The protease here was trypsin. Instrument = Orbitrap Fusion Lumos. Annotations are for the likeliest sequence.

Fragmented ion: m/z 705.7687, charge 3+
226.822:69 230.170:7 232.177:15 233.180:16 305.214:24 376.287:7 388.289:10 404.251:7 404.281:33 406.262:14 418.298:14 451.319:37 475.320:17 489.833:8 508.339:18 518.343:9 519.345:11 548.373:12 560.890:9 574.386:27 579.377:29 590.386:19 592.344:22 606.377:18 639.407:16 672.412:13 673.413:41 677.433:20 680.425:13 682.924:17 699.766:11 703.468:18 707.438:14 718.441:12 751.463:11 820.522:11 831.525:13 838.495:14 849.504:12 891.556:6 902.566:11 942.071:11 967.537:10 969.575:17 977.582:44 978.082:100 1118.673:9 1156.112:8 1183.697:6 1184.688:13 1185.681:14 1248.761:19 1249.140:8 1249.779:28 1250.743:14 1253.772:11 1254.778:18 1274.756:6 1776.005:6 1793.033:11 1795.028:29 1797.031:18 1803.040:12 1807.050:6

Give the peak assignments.
y(1) (451.319), y(2) (579.377), y(3) (680.425), y(4) (751.463), y(5) (838.495), y(6) (967.537), y(10)++ (849.504), b(1) (418.298), b(3)++ (489.833), b(4)++ (518.343), b(6)++ (639.407), b(7)++ (682.924), b(8)++ (718.441), precursor-H2O+++ (699.766), whole tag (305.214)

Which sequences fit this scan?
1. [TMTpro]-LK[TMTpro]QGIESATQK[TMTpro] [0.99]
Another precursor seems to contribute: [TMTpro]-TLALQAGK[TMTpro] (2+), giving y(2) (508.339), b(2) (519.345), b(3) (590.386), b(4) (703.468), y(4) (707.438), y(5) (820.522), b(5) (831.525), y(6) (891.556), b(6) (902.566)